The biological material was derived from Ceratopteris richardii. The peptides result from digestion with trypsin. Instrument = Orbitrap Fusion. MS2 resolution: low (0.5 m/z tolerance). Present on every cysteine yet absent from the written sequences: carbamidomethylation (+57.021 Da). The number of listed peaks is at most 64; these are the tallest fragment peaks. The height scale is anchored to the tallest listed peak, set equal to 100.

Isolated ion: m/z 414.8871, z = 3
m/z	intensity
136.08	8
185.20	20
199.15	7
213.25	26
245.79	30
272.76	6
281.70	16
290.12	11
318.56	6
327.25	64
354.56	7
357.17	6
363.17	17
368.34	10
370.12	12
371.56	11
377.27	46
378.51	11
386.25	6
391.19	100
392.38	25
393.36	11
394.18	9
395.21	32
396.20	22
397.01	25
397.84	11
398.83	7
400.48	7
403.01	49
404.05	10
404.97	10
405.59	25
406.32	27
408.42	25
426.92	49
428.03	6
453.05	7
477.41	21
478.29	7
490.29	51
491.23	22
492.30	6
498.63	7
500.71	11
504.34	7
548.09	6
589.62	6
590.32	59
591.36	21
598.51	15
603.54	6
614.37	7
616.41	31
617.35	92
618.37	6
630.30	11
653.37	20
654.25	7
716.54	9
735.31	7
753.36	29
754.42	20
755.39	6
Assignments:
- Y immonium, 136.08
- y4^2, 245.79
- y2, 290.12
- y5^2, 327.25
- b6-H2O^2, 368.34
- b6^2, 377.27
- y3, 391.19
- y3 13C, 392.38
- b7^2, 426.92
- b8^2 or b4, 477.41
- y4, 490.29
- y4 13C, 491.23
- b5, 590.32
- b5 13C, 591.36
- y5, 653.37
- y5 13C, 654.25
- b6, 753.36
Peptide matches:
1. EHLPIYVTDR | 95%
PTMs: none; Calculated monoisotopic mass: 1241.6404 Da; Error: -0.8 ppm; Bonds covered: 4 of 9; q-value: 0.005